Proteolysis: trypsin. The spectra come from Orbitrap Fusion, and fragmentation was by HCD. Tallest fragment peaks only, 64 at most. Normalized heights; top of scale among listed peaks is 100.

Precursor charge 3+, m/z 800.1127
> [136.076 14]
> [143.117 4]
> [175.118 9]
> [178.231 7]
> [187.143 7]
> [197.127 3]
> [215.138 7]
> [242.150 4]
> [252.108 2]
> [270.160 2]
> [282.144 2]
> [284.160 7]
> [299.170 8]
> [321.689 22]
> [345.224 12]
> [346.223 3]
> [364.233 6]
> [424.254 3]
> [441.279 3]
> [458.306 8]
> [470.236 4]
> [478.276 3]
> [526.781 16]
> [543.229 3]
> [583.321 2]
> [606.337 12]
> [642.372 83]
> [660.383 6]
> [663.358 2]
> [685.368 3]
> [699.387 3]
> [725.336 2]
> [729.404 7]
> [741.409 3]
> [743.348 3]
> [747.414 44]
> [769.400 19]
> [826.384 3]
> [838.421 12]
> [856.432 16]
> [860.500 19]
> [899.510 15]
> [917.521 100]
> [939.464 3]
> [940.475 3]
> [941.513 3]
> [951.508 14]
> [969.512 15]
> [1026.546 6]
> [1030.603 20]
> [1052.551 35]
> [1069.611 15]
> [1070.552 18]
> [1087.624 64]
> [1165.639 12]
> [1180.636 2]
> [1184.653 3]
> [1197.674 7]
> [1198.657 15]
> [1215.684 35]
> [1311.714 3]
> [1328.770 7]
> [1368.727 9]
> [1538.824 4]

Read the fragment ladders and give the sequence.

Converting the precursor at m/z 800.1127 (3+) to neutral mass gives 2397.316 Da.

Take water plus a proton (19.018) as the start and read the y series from the C-terminus:
y1 175.118: +156.100 = R
y3 345.224: +170.106 = a mass that would fit A + V, or G + L/I
y4 458.306: +113.082 = L/I
y? 660.383: +202.077 = a mass that would fit A + M, or D + S, or T + T
y? 747.414: +87.031 = S
y? 860.500: +113.086 = L/I
y? 917.521: +57.021 = G
y? 1030.603: +113.082 = L/I
y? 1087.624: +57.021 = G
y? 1215.684: +128.060 = Q
y? 1328.770: +113.086 = L/I
Delta (MH+ - last y): 1069.55 = a gap (residues unknown)

b series | from N-terminus | start H+ (1.007):
b? 364.233: +363.226 = a gap (residues unknown)
b? 478.276: +114.043 = N
b? 606.337: +128.061 = a mass that would fit Q, or A + G
b? 769.400: +163.063 = Y
b? 856.432: +87.032 = S
b? 969.512: +113.080 = L/I
b? 1070.552: +101.040 = T
b? 1311.714: +241.162 = a mass that would fit K + L/I, or L/I + Q
b? 1368.727: +57.013 = G
b? 1538.824: +170.097 = a mass that would fit A + V, or G + L/I

Result: [363.226 Da]N[128.061 Da]YSLTLQGLGLS[202.077 Da]L[170.106 Da]R, incomplete where a mass is shown. L = Leu or Ile.

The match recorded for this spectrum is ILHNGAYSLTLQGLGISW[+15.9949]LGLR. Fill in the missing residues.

363.226 = ILH (calculated 363.227)
128.061 = GA (calculated 128.059)
202.077 = W[+15.9949] (calculated 202.074)
170.106 = GL (calculated 170.106)
The whole peptide comes to 2397.317 Da, against 2397.316 measured.

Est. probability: 90%
Identified fragments: 136.076 Y immonium; 175.118 y1+; 187.143 LT-CO internal; 197.127 LT-H2O internal; 215.138 LT internal; 242.150 LQ internal; 252.108 HN internal; 299.170 LQG internal; 345.224 y3+; 346.223 b3-H2O+; 364.233 b3+; 441.279 y4-NH3+; 458.306 y4+; 478.276 b4+; 526.781 b10-H2O++; 583.321 b11-H2O++; 606.337 b6+; 660.383 y5+; 729.404 y6-H2O+; 741.409 b14++; 747.414 y6+; 769.400 b7+; 838.421 b8-H2O+; 856.432 b8+; 860.500 y7+; 899.510 y8-H2O+; 917.521 y8+; 951.508 b9-H2O+; 969.512 b9+; 1030.603 y9+; 1052.551 b10-H2O+; 1069.611 y10-H2O+; 1070.552 b10+; 1087.624 y10+; 1165.639 b11-H2O+; 1197.674 y11-H2O+; 1198.657 y11-NH3+; 1215.684 y11+; 1311.714 b12+; 1328.770 y12+; 1368.727 b13+; 1538.824 b15+